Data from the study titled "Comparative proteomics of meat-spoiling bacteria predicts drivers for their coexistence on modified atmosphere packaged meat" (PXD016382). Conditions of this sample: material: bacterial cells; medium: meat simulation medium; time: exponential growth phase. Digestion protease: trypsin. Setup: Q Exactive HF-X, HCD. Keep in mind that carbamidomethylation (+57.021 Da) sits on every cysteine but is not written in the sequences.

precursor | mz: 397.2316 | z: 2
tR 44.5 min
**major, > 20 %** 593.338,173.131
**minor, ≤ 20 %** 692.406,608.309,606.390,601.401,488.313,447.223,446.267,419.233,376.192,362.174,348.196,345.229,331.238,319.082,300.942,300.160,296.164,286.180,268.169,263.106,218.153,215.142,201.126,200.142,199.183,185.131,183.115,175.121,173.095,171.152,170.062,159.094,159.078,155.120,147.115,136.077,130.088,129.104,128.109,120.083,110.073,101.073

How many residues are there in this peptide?
Residue count: 7.

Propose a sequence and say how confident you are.
TVFDLAK (0.99)

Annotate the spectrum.
120.083 → immonium F
129.104 → y1-H2O
130.088 → y1-NH3
147.115 → y1
173.131 → a2
183.115 → b2-H2O
185.131 → int(LA)
200.142 → y2-H2O
201.126 → b2
218.153 → y2
263.106 → int(FD)
300.160 → int(DLA)
331.238 → y3
348.196 → b3
362.174 → int(VFD)
376.192 → int(FDL)
446.267 → y4
593.338 → y5
692.406 → y6

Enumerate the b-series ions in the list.
b2 and b3.

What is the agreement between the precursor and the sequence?
The error is +13.2 ppm relative to the theoretical m/z of 397.2264.